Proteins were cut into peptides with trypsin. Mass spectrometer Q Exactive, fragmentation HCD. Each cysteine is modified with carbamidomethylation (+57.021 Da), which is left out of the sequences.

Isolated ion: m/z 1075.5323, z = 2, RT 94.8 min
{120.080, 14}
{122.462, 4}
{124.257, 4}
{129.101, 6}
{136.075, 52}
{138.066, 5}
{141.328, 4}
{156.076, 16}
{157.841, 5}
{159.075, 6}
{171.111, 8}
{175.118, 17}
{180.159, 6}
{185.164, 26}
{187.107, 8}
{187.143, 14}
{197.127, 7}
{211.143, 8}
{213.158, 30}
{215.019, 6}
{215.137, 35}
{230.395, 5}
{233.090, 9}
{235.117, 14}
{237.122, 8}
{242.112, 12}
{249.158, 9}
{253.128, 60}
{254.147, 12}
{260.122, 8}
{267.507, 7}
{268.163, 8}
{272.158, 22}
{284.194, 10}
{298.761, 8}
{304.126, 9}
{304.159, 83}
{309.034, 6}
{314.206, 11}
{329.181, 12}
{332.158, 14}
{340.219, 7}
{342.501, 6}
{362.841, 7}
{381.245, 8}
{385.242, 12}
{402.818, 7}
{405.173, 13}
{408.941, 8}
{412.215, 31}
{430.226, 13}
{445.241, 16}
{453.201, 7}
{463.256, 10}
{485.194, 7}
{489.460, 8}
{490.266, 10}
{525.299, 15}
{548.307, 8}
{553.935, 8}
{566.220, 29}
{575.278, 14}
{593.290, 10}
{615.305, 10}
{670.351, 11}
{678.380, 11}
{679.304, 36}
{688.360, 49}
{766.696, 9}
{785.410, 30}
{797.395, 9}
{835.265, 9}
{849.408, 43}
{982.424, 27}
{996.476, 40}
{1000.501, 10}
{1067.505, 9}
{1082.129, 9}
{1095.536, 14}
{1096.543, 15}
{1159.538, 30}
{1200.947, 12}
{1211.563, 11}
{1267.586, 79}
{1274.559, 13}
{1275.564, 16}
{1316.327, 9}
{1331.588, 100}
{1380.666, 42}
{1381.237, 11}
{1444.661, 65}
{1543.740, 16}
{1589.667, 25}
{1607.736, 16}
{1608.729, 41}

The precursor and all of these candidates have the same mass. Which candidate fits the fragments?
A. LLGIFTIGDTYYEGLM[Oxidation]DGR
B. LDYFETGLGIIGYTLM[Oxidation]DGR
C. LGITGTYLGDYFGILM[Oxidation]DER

Selected: C, LGITGTYLGDYFGILM[Oxidation]DER. Matched b and y fragment ions: 3 for A, 3 for B and 14 for C.

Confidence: near certain
Fragment annotation: {"y1 +R": 175.118, "y2 +E": 304.159, "y4 +M[Oxidation]D": 566.220, "y5 +L": 679.304, "y7 +GI": 849.408, "y8 +F": 996.476, "y9 +Y": 1159.538, "y10 +D": 1274.559, "y11 +G": 1331.588, "y12 +L": 1444.661, "y13 +Y": 1607.736, "b2 +LG": 171.111, "b3 +I": 284.194, "b4 +T": 385.242, "y5-CH4SO": 615.305, "y7-CH4SO": 785.410, "y9-CH4SO": 1095.536, "y11-CH4SO": 1267.586, "y12-CH4SO": 1380.666, "y13-CH4SO": 1543.740, "b6-H2O": 525.299, "b7-H2O": 688.360, "TGT-H2O internal": 242.112, "GIT-H2O internal": 254.147, "TGT internal": 260.122, "GIT internal": 272.158, "GITG internal": 329.181, "immonium F": 120.080, "immonium Y": 136.075, "y9-CH4SO isotope": 1096.543, "y10 isotope": 1275.564}